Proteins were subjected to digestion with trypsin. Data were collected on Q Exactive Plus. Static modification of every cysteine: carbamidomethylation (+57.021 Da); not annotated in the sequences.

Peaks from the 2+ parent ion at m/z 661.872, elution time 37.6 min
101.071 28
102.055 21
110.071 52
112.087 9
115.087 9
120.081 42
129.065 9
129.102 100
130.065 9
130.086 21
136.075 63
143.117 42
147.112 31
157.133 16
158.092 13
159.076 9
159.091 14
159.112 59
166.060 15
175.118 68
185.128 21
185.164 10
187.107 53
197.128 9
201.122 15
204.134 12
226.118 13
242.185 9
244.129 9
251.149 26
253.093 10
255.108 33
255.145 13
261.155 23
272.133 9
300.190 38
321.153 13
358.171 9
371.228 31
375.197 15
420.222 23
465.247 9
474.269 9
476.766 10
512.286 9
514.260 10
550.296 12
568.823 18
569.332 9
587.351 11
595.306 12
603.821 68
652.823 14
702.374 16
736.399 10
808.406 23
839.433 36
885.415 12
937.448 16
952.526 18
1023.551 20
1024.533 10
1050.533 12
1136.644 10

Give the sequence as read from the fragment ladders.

Precursor neutral mass is 1321.729 Da (m/z 661.872, charge state 2+).

From a start of water plus a proton (19.018), the y ions read from the C-terminal end:
y1 147.112: +128.094 = K
y2 261.155: +114.043 = N
y3 375.197: +114.042 = N
y4 474.269: +99.072 = V
y5 587.351: +113.082 = L/I
y6 702.374: +115.023 = D
y7 839.433: +137.059 = H
y8 952.526: +113.093 = L/I
y9 1023.551: +71.025 = A
y10 1136.644: +113.093 = L/I
Between the last y ion and the whole peptide (MH+): 186.09 = maybe W, or S + V; order not shown

b ions, from the N-terminus, starting at a proton (1.007):
b2 187.107: +186.100 = maybe S + V; order not shown
b3 300.190: +113.083 = L/I
b4 371.228: +71.038 = A
b 736.399: +365.171 = a gap, left open

Together the steps give [186.100 Da]LALHDLVNNK, with each open stretch written as its mass. L is written for L/I.

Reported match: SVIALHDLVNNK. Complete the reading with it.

186.100: SV, 186.100 by calculation
Whole peptide: calculated 1321.735 Da, measured 1321.729.

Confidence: 90%
Explained peaks:
  110.071 Imm-H
  129.102 y1-H2O+
  130.086 y1-NH3+
  147.112 y1+
  159.112 a2+
  187.107 b2+
  244.129 y2-NH3+
  261.155 y2+
  300.190 b3+
  358.171 y3-NH3+
  371.228 b4+
  375.197 y3+
  420.222 y7++
  465.247 int. HDLV
  474.269 y4+
  476.766 y8++
  512.286 y9++
  568.823 y10++
  587.351 y5+
  702.374 y6+
  736.399 b7+
  839.433 y7+
  952.526 y8+
  1023.551 y9+
  1136.644 y10+
Further peaks fit a co-eluting peptide: DRIEGWQVYR, charge 2, m/z 661.34; its peaks: y1+ 175.118, b2+ 272.133, b4+ 514.260, y6+ 808.406, b7+ 885.415, y7+ 937.448, y8+ 1050.533